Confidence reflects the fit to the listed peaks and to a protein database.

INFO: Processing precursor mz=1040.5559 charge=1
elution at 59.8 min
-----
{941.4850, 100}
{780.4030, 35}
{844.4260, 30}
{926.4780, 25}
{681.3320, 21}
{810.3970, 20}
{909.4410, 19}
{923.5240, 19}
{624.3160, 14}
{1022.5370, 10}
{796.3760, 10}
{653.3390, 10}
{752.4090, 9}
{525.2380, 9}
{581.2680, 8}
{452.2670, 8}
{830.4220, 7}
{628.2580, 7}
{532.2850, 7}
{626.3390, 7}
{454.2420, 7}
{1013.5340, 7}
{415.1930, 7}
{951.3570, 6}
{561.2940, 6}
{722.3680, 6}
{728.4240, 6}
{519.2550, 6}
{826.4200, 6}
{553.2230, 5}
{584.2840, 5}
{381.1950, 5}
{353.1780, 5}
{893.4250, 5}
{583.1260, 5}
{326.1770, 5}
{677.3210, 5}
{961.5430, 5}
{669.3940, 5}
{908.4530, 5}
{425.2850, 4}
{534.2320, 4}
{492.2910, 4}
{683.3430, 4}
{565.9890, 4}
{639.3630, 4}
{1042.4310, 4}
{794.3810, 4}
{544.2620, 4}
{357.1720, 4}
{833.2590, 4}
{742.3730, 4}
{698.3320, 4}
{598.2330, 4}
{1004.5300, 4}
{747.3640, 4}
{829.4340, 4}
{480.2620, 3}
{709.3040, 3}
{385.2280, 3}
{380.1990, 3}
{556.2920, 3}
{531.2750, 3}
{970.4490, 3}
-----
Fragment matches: 561.29 is y6, 747.36 is y7, 844.43 is y8, 941.49 is y9, 480.26 is b4, 624.32 is b6, 681.33 is b7, 780.40 is b8, 909.44 is b9, 826.42 is y8-H2O, 519.26 is b5-H2O, 452.27 is a4, 653.34 is a7, 752.41 is a8, 1022.54 is parent-H2O, 381.20 is int. PPW, 584.28 is int. PWGSGV
Peptide call: VPPWGSGVEL - almost certain
Intensity explained: 51%; Cleavages seen: 8 of 9; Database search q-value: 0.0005; From protein: PH and SEC7 domain-containing protein 4 (PSD4, Q8NDX1); Protein's organism: Homo sapiens; Precursor neutral mass: 1039.549 Da; Order not fixed by the main ion series: G5-S6

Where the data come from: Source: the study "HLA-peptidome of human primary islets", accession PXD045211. Species: Homo sapiens. Sample conditions: material: pancreatic islets; clinical group: non-diabetic donor; treatment: none (untreated); extract: HLA class I-bound peptides (W6/32 immunoprecipitation). No digest: the peptides were measured without adding a protease. Instrument: timsTOF SCP.